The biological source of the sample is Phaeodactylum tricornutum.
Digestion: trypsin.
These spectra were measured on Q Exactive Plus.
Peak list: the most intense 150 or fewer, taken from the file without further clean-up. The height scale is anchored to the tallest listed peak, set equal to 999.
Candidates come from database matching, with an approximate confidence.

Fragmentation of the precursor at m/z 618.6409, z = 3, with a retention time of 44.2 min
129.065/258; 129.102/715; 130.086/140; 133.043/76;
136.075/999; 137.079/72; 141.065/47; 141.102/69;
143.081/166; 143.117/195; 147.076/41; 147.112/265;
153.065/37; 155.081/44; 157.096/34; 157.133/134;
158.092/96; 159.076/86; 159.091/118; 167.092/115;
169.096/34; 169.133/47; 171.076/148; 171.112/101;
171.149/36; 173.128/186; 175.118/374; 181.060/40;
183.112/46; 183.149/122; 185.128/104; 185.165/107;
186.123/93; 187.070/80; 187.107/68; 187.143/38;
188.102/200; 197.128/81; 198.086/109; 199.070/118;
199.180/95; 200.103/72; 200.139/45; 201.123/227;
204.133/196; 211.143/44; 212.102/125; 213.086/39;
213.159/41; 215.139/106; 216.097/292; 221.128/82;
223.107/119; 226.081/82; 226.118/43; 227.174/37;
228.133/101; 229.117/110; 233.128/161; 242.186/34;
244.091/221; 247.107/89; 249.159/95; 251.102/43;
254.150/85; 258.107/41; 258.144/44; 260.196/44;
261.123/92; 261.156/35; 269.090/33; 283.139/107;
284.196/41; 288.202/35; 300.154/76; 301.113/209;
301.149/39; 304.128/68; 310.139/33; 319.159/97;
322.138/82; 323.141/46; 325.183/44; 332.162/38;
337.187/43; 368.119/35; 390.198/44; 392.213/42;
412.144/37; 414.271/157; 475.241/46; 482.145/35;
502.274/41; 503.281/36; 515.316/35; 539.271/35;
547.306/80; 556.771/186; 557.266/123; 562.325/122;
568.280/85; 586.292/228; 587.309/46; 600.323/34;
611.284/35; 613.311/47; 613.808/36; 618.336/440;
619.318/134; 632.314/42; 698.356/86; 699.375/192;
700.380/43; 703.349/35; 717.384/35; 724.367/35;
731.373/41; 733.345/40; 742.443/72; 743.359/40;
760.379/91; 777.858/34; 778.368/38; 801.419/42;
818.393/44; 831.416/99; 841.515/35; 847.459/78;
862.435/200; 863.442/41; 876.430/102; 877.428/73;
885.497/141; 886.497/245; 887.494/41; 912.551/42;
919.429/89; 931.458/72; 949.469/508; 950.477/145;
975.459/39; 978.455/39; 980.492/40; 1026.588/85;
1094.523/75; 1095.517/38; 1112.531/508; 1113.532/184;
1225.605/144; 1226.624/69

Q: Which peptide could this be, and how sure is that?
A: NTNEGLIYSYIH(cam)TGSK
Estimated confidence: 85%

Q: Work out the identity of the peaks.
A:
136.075  Imm-Y
129.102  y1-H2O
949.469  y8
1112.531  y9
216.097  b2
147.112  y1
586.292  y5
301.113  NEG internal
862.435  y7
188.102  a2
699.375  y6
556.771  y9^2
1113.532  y9 isotope
950.477  y8 isotope
1225.605  y10
130.086  y1-NH3
199.070  b2-NH3
198.086  b2-H2O
698.356  y12^2
568.280  y5-H2O
300.154  EGL internal
1094.523  y9-H2O
137.079  Imm-Y isotope
931.458  y8-H2O
613.311  y10^2
475.241  y8^2
700.380  y6 isotope
392.213  y4
284.196  GLI internal
863.442  y7 isotope
1095.517  y9-H2O isotope
613.808  y10^2 isotope
724.367  b7-H2O

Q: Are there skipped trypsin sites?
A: No.